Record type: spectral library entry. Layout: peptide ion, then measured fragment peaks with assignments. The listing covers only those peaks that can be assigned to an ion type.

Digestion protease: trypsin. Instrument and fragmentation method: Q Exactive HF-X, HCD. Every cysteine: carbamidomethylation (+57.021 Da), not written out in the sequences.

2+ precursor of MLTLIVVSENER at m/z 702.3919
102.057 (5) = Imm-E
104.055 (10) = Imm-M
175.122 (15) = y1
185.168 (4) = IV-28 internal
187.147 (15) = LT-28 internal
197.131 (5) = LT-18 internal
199.184 (5) = LI-28 internal
213.163 (4) = IV internal
215.142 (21) = LT internal
217.140 (45) = a2
227.179 (5) = LI internal
245.135 (28) = b2
310.216 (9) = LTL-18 internal
328.173 (37) = b3-18
328.227 (15) = LTL internal
346.184 (38) = b3
418.211 (8) = y3
431.277 (7) = a4
441.259 (28) = b4-18
459.270 (20) = b4
544.365 (4) = a5
547.254 (10) = y4
554.345 (7) = b5-18
572.358 (8) = b5
634.288 (42) = y5
733.358 (58) = y6
832.427 (100) = y7
945.514 (56) = y8
1058.600 (18) = y9
1159.650 (26) = y10
Certainty: secure

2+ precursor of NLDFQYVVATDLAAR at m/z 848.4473
101.073 (7) = Imm-Q
120.083 (15) = Imm-F
143.120 (7) = VA-28 internal
171.115 (4) = VA internal
175.121 (10) = y1
200.142 (70) = a2
201.126 (24) = LD-28 internal
211.110 (13) = b2-17
228.138 (92) = b2
229.120 (19) = LD internal
235.111 (7) = DF-28 internal
246.159 (5) = y2
263.107 (8) = DF internal
276.138 (17) = FQ internal
317.197 (7) = y3
325.154 (5) = b3-18
326.138 (9) = b3-17
343.166 (57) = b3
371.234 (6) = VVAT internal
430.284 (25) = y4
439.203 (5) = FQY internal
462.242 (6) = a4
490.235 (15) = b4
545.312 (11) = y5
554.232 (8) = DFQY internal
594.827 (4) = y11-18^2
601.264 (6) = b5-17
618.296 (12) = b5
646.360 (26) = y6
717.398 (70) = y7
764.336 (8) = b6-17
781.364 (14) = b6
816.468 (100) = y8
863.404 (4) = b7-17
880.423 (7) = b7
915.538 (86) = y9
1078.603 (93) = y10
1189.636 (9) = y11-17
1206.664 (43) = y11
1353.735 (26) = y12
1468.762 (29) = y13
Certainty: probable

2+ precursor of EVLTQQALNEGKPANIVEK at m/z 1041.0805
129.104 (7) = y1-18
130.088 (5) = y1-17
147.115 (12) = y1
201.126 (12) = a2
215.141 (5) = LT internal
229.122 (29) = b2
230.117 (9) = TQ internal
257.128 (5) = QQ internal
258.149 (16) = y2-18
276.159 (26) = y2
283.144 (5) = PAN internal
324.196 (8) = b3-18
325.193 (4) = LTQ-18 internal
342.207 (17) = b3
343.204 (7) = LTQ internal
358.177 (10) = TQQ internal
375.229 (32) = y3
396.230 (8) = PANI internal
425.246 (17) = b4-18
429.216 (7) = TQQA internal
443.256 (13) = b4
488.315 (9) = y4
495.300 (6) = PANIV internal
553.304 (10) = b5-18
571.317 (8) = b5
602.361 (8) = y5
624.343 (7) = PANIVE internal
681.363 (8) = b6-18
699.376 (12) = b6
752.406 (18) = b7-18
770.447 (100) = y7
811.446 (7) = y15-17^2
819.958 (7) = y15^2
865.489 (5) = b8-18
870.480 (25) = y16^2
883.501 (8) = b8
898.548 (6) = y8
927.023 (23) = y17^2
955.570 (29) = y9
997.551 (4) = b9
1032.074 (27) = p-18^2
1032.573 (49) = p-17^2
1084.610 (15) = y10
1108.583 (5) = b10-18
1109.571 (4) = b10-17
1126.592 (9) = b10
1181.638 (5) = y11-17
1198.658 (31) = y11
1311.739 (25) = y12
1382.781 (23) = y13
1493.810 (7) = y14-17
1510.837 (10) = y14
1638.900 (6) = y15
Certainty: secure